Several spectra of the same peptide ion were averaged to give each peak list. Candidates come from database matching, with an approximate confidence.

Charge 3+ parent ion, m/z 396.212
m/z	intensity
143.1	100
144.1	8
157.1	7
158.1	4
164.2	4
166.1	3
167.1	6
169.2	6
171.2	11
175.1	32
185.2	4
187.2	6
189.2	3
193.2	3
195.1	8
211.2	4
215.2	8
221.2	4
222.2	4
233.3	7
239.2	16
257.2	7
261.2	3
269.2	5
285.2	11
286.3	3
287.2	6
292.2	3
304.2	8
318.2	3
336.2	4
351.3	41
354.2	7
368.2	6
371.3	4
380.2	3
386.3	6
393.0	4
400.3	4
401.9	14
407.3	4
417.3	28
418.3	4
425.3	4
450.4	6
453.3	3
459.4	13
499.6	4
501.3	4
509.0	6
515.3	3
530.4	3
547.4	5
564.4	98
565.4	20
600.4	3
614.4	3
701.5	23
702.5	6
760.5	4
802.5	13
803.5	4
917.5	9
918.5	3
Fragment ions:
175.1,y1 +R
304.2,y2 +E
417.3,y3 +I
564.4,y4 +F
701.5,y5 +H
351.3,y5^2+
802.5,y6 +T
401.9,y6^2+
917.5,y7 +D
459.4,y7^2+
509.0,y8^2+ +V
171.2,b2 +GL
157.1,y1-18
287.2,y2-17
400.3,y3-17
547.4,y4-17
143.1,a2
418.3,y3 13C
702.5,y5 13C
803.5,y6 13C
918.5,y7 13C
Interpretation: GLVDTHFIER (confident, 99%)
Modifications: none; Matched intensity: 66%; Cleavages seen: 8 of 9; Order taken from the database: G1-L2

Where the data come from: The sample derives from Zea mays. Fragmentation type: HCD. MS2 resolution: low (0.5 m/z tolerance).